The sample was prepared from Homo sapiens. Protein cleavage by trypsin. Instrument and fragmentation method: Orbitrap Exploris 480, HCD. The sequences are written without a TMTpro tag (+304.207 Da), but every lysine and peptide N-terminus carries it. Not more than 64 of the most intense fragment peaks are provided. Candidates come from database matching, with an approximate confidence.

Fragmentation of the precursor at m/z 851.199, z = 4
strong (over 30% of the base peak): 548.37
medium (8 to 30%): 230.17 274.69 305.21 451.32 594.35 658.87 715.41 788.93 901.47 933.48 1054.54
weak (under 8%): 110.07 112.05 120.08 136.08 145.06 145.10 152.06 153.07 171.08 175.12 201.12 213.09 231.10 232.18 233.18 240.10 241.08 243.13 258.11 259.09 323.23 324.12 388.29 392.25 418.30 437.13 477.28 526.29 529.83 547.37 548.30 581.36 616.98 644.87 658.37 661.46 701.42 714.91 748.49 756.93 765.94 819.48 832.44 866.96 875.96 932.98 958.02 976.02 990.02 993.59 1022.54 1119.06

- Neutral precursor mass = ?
  3400.767 Da [(m/z − 1.00728) × 4].

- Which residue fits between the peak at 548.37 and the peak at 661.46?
  Gap 113.09: leucine or isoleucine (L/I), residue mass 113.08.

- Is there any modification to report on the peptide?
  Yes, it has oxidation on M8.

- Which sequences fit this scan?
  1) SFSKEELM[Oxidation]SSDLEETAGSTSIPK [0.99]

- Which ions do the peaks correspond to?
  548.37 → y2
933.48 → b11^2
715.41 → b7^2
658.87 → b6^2
451.32 → y1
788.93 → b8^2
274.69 → y2^2
594.35 → b5^2
305.21 → whole tag
1054.54 → b13^2
990.02 → b12^2
529.83 → b4^2
213.09 → int. ET-18
1119.06 → b14^2
832.44 → b9^2
392.25 → b1
875.96 → b10^2
201.12 → int. SI
748.49 → y4
661.46 → y3
120.08 → F immonium
243.13 → int. EL
241.08 → int. EE-18
259.09 → int. EE
866.96 → b10-18^2
231.10 → int. ET
993.59 → y7
437.13 → int. M[Oxidation]SSD
145.06 → int. GS

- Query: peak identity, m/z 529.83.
  m/z 529.83: b4^2, the first 4 residues (SFSK), charge 2+.

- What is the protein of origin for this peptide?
  Nucleolar protein 56 (NOP56, O00567), residues 511 to 533.

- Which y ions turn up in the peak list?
  y1, y2, y3, y4 and y7.

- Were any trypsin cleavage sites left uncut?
  Missed sites: 1, after K4.